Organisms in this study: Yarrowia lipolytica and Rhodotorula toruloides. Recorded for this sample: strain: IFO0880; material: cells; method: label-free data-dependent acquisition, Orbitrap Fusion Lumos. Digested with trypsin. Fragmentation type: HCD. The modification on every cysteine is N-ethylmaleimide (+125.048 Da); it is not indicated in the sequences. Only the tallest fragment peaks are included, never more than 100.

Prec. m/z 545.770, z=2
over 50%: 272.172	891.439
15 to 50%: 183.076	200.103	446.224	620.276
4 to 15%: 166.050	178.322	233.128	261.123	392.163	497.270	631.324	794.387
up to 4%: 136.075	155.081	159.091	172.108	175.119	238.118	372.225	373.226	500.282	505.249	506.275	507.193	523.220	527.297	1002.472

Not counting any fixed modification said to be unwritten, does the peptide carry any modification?
No modifications to list.

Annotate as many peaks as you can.
175.119 y1
272.172 y2
500.282 y4
631.324 y5
794.387 y6
891.439 y7
446.224 y7^2
200.103 b2
1002.472 y8-NH3
183.076 b2-NH3
172.108 a2
233.128 int(PY-CO)
261.123 int(PY)
392.163 int(PYM)
505.249 int(PYML)
523.220 int(YMLD)
620.276 int(PYMLD)
136.075 Y immonium

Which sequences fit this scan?
AQPYMLDPR
Certainty: 99%

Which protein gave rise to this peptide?
mRNA 3'-end-processing protein RNA14 (RHTO0S_02e11452g, A0A061AP72, Rhodotorula toruloides), residues 895 to 903; it is shared, with other genes numbering 2.

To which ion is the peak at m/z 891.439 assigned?
For m/z 891.439, the assignment is y7: the last 7 residues (PYMLDPR), charge 1+.

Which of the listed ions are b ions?
b2.